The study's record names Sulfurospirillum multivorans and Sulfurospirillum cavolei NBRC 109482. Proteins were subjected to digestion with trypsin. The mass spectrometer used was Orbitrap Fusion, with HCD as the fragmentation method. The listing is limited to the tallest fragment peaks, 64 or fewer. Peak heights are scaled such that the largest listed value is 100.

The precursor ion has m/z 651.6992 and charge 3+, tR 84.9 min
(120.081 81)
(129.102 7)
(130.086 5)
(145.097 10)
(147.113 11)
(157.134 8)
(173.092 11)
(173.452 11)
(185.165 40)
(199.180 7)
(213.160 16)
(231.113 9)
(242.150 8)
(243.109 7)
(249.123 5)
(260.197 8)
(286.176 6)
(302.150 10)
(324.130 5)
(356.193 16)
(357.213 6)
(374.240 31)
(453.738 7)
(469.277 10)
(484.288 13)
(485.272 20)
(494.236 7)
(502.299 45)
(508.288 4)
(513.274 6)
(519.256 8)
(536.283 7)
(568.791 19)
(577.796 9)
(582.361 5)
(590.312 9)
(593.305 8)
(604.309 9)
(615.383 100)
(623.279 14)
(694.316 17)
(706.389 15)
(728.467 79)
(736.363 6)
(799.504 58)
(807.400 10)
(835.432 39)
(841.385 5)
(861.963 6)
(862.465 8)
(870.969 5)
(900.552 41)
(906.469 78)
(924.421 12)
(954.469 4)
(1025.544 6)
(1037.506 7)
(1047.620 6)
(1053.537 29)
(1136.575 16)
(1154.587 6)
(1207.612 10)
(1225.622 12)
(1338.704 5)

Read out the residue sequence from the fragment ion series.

A neutral mass of 1952.076 Da follows from the precursor at m/z 651.6992 with charge 3+.

The y ions, taken from the C-terminus, build up from water plus a proton (19.018):
y1 147.113: +128.095 = K
y2 260.197: +113.084 = L/I
y3 374.240: +114.043 = N
y4 502.299: +128.059 = Q
y5 615.383: +113.084 = L/I
y6 728.467: +113.084 = L/I
y7 799.504: +71.037 = A
y8 900.552: +101.048 = T
y9 1047.620: +147.068 = F
What remains between the final y ion and the whole peptide (MH+)? 905.46 = a gap that this step does not resolve

From a start of one proton (1.007), the b ions read from the N-terminal end:
b2 213.160: +212.153 = tentatively L/I + V, order unknown
b(n) 536.283: +323.123 = tentatively H + W, order unknown
b(n) 593.305: +57.022 = G
b(n) 706.389: +113.084 = L/I
b(n) 835.432: +129.043 = E
b(n) 906.469: +71.037 = A
b(n) 1053.537: +147.068 = F
b(n) 1154.587: +101.050 = T
b(n) 1225.622: +71.035 = A
b(n) 1338.704: +113.082 = L/I

Combined: <gap 212.153><gap 323.123>GLEAFTALLQNLK. These steps give only the mass of each gap. Read L as L or I.

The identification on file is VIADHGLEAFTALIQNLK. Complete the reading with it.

VI accounts for the 212.153 gap (calc. 212.152).
ADH accounts for the 323.123 gap (calc. 323.123).
Calculated mass 1952.073 Da; observed 1952.076 Da.

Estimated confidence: 99%
Fragment matches: 120.081 [F immonium], 129.102 [y1-H2O], 130.086 [y1-NH3], 145.097 [internal-TA-CO], 147.113 [y1], 173.092 [internal-TA], 185.165 [a2], 213.160 [b2], 231.113 [internal-FT-H2O], 242.150 [internal-IQ], 243.109 [internal-QN], 249.123 [internal-FT], 260.197 [y2], 286.176 [internal-TAL], 324.130 [internal-ADH], 356.193 [internal-IQN], 357.213 [y3-NH3], 374.240 [y3], 453.738 [b9 2+], 469.277 [internal-LIQN], 484.288 [y4-H2O], 485.272 [y4-NH3], 502.299 [y4], 508.288 [a5], 536.283 [b5], 568.791 [b11-H2O 2+], 577.796 [b11 2+], 593.305 [b6], 604.309 [b12-H2O 2+], 615.383 [y5], 706.389 [b7], 728.467 [y6], 799.504 [y7], 835.432 [b8], 861.963 [y16-H2O 2+], 862.465 [y16-H2O 2+ M+1], 870.969 [y16 2+], 900.552 [y8], 906.469 [b9], 1025.544 [a10], 1047.620 [y9], 1053.537 [b10], 1136.575 [b11-H2O], 1154.587 [b11], 1207.612 [b12-H2O], 1225.622 [b12], 1338.704 [b13]